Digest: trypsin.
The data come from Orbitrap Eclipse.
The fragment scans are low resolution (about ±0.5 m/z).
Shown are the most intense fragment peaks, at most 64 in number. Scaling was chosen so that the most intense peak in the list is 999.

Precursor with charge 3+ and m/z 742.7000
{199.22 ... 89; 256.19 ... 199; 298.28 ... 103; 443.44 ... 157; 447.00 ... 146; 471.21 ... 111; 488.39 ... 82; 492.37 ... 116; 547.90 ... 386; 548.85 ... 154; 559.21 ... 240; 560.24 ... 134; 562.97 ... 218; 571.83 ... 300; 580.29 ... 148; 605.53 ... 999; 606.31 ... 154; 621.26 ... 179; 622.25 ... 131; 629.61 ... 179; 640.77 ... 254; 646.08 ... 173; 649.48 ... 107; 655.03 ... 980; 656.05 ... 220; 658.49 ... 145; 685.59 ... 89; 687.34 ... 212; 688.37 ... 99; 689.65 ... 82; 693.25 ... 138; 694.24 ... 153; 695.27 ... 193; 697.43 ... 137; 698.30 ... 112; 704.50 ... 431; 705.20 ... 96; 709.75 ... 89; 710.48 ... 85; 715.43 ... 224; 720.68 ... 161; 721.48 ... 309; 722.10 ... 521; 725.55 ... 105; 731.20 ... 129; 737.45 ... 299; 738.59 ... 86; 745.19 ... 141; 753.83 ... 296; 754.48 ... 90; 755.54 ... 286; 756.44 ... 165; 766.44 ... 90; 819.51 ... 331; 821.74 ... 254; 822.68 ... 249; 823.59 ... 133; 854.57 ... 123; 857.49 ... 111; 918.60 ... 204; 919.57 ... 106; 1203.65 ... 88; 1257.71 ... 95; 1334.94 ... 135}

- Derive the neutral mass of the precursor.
  It comes to 2225.078 Da, via (m/z − 1.00728) × 3.

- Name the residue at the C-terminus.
  The residue is arginine (R).

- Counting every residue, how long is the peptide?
  20 amino acid residues.

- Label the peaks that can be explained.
  y4 at 492.37 | y5 at 621.26 | y6 at 720.68 | y7 at 819.51 | y8 at 918.60 | b7 at 755.54 | b8++ at 447.00 | b10++ at 547.90 | b11++ at 605.53 | b12++ at 655.03 | b13++ at 704.50 | b14++ at 753.83 | b12-H2O++ at 646.08 | b6 or y18+++ at 658.49 | b7 M+1 at 756.44 | y8 M+1 at 919.57

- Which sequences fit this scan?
  RPTSESPHSDDVVVVEGM[Oxidation]LR (99%)

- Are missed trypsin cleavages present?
  The peptide contains none.

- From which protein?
  protein-serine/threonine phosphatase (PP2CHN, S8F9U5), residues 133 to 152.

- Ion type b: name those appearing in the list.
  b7, b8, b10, b11, b12, b13 and b14.